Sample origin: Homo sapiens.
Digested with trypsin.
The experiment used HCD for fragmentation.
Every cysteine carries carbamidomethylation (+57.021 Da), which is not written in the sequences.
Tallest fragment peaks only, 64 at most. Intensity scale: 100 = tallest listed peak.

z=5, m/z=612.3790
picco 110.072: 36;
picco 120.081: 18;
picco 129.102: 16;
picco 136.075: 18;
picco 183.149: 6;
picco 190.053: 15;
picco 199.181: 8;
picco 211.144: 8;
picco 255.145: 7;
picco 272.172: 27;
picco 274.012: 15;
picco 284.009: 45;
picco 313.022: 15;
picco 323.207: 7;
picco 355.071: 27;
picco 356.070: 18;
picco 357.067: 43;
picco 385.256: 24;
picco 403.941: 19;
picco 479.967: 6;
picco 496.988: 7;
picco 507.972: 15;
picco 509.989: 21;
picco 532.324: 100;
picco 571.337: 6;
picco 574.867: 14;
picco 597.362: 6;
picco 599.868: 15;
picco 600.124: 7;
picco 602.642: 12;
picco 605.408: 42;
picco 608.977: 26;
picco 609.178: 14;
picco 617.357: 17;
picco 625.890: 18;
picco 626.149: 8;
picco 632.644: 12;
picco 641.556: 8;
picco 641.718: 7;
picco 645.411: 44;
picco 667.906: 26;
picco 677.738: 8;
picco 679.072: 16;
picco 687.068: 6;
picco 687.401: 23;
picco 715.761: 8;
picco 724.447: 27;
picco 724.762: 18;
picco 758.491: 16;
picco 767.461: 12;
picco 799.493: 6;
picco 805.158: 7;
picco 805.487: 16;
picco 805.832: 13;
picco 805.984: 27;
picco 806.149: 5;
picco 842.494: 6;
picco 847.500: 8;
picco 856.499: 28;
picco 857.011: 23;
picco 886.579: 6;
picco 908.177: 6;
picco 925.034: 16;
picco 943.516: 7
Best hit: VRVLSVARPGLWLYTHPLIKLLFLPR
P(correct): 99%
PTMs: none; Monoisotopic mass: 3056.8532 Da; Matched intensity: 57%; Bond coverage: 13 of 25; Taxon: Homo sapiens; Precursor neutral mass: 3056.859 Da; Stretches of unproven order: V1-L11, P17-L18, P25-R26
Ions assigned:
picco 110.072: 36 = immonium H;
picco 120.081: 18 = b2-NH3^2;
picco 129.102: 16 = ?;
picco 136.075: 18 = immonium Y;
picco 183.149: 6 = internal PL-CO;
picco 190.053: 15 = ?;
picco 199.181: 8 = ?;
picco 211.144: 8 = internal PL;
picco 255.145: 7 = y2-NH3;
picco 272.172: 27 = y2;
picco 274.012: 15 = ?;
picco 284.009: 45 = ?;
picco 313.022: 15 = ?;
picco 323.207: 7 = y5^2;
picco 355.071: 27 = ?;
picco 356.070: 18 = ?;
picco 357.067: 43 = ?;
picco 385.256: 24 = y3;
picco 403.941: 19 = y10^3;
picco 479.967: 6 = ?;
picco 496.988: 7 = ?;
picco 507.972: 15 = ?;
picco 509.989: 21 = ?;
picco 532.324: 100 = y4;
picco 571.337: 6 = b15^3;
picco 574.867: 14 = b11^2;
picco 597.362: 6 = ?;
picco 599.868: 15 = ?;
picco 600.124: 7 = ?;
picco 602.642: 12 = ?;
picco 605.408: 42 = y10^2;
picco 608.977: 26 = precursor-NH3^5;
picco 609.178: 14 = precursor-NH3^5 isotope;
picco 617.357: 17 = ?;
picco 625.890: 18 = ?;
picco 626.149: 8 = ?;
picco 632.644: 12 = ?;
picco 641.556: 8 = ?;
picco 641.718: 7 = ?;
picco 645.411: 44 = y5;
picco 667.906: 26 = b12^2;
picco 677.738: 8 = ?;
picco 679.072: 16 = ?;
picco 687.068: 6 = b18^3;
picco 687.401: 23 = ?;
picco 715.761: 8 = ?;
picco 724.447: 27 = b13^2;
picco 724.762: 18 = b19^3;
picco 758.491: 16 = y6;
picco 767.461: 12 = b20^3;
picco 799.493: 6 = ?;
picco 805.158: 7 = b21^3;
picco 805.487: 16 = b21^3 isotope;
picco 805.832: 13 = ?;
picco 805.984: 27 = b14^2;
picco 806.149: 5 = ?;
picco 842.494: 6 = ?;
picco 847.500: 8 = b15-H2O^2;
picco 856.499: 28 = b15^2;
picco 857.011: 23 = ?;
picco 886.579: 6 = y7;
picco 908.177: 6 = ?;
picco 925.034: 16 = b16^2;
picco 943.516: 7 = ?